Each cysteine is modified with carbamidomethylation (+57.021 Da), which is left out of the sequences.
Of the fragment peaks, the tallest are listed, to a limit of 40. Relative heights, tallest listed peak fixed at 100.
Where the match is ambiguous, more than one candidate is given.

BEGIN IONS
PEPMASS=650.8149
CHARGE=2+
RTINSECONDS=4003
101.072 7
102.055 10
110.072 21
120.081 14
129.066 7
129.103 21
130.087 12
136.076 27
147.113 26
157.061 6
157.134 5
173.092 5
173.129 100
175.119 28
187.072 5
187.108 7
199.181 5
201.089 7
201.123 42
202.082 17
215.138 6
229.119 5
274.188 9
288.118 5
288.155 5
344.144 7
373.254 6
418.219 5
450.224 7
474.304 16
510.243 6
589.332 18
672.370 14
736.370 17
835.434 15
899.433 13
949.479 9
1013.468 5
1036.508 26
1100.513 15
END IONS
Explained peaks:
* 173.129 = a2
* 201.123 = b2
* 175.119 = y1
* 136.076 = imm Y
* 1036.508 = y9-CH4SO
* 589.332 = y5
* 736.370 = y6
* 202.082 = int SN
* 474.304 = y4
* 1100.513 = y9
* 835.434 = y7-CH4SO
* 672.370 = y6-CH4SO
* 899.433 = y7
* 949.479 = y8-CH4SO
* 274.188 = y2
* 450.224 = y7(2+)
* 373.254 = y3
* 288.155 = b3
* 1013.468 = y8
* 418.219 = y7-CH4SO(2+)
Best candidate: SLSNYM(ox)DTVVR
Confidence: 0.99
Other contenders: none in contention
Share of listed intensity explained: 68%
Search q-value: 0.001
From protein: Retinoid-inducible serine carboxypeptidase (CELE_Y32F6A.5, G5EDP0)
Residues: 301-311
Species: Caenorhabditis elegans
Measured neutral mass: 1299.615 Da
Specificity: one end was not made by the enzyme

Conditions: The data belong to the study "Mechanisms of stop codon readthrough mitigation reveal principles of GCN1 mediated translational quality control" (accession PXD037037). The study covers Caenorhabditis elegans and Homo sapiens. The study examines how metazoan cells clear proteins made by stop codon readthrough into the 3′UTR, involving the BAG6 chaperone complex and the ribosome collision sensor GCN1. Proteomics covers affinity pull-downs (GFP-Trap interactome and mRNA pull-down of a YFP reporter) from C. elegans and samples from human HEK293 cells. Digestion protease: trypsin. The measurements used Q Exactive HF as the mass spectrometer and HCD for fragmentation.